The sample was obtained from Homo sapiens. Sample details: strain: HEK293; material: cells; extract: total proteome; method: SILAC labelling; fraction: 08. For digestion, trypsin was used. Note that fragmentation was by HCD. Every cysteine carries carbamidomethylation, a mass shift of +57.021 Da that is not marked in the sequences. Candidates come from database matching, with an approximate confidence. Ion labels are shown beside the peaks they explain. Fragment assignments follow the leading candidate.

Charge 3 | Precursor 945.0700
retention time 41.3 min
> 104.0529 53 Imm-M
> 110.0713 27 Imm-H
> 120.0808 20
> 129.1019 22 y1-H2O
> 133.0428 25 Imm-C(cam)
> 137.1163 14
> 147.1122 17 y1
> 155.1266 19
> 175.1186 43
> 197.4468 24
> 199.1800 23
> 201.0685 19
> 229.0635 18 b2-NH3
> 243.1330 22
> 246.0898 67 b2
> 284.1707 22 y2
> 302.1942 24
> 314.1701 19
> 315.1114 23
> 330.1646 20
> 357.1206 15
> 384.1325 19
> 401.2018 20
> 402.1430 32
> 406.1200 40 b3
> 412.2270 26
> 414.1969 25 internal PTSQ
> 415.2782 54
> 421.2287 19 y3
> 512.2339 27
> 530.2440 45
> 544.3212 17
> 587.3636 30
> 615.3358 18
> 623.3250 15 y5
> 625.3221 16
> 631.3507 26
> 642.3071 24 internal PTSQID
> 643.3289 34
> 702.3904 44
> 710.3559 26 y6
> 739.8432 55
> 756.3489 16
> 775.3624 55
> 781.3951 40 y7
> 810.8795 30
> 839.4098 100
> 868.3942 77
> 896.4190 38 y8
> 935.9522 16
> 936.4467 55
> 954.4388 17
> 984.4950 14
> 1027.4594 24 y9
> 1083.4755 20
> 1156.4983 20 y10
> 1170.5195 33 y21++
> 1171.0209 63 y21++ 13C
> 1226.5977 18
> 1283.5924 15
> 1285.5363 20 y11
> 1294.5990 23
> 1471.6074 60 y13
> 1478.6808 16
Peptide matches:
1. MNCSPTSQIDNIGEEEMDASTTHHK at M+1, probability 85%
Mods: only the fixed ones; Elemental formula: C112H178N34O46S3; Calculated mass: 2831.1797 Da; Intensity explained: 36%; Cleavages seen: 14 of 24; From protein: RAC-gamma serine/threonine-protein kinase (AKT3, Q9Y243); Residues: 117-141; Species: Homo sapiens; Stretches of unproven order: M1-N2, P5-I12, G13-E14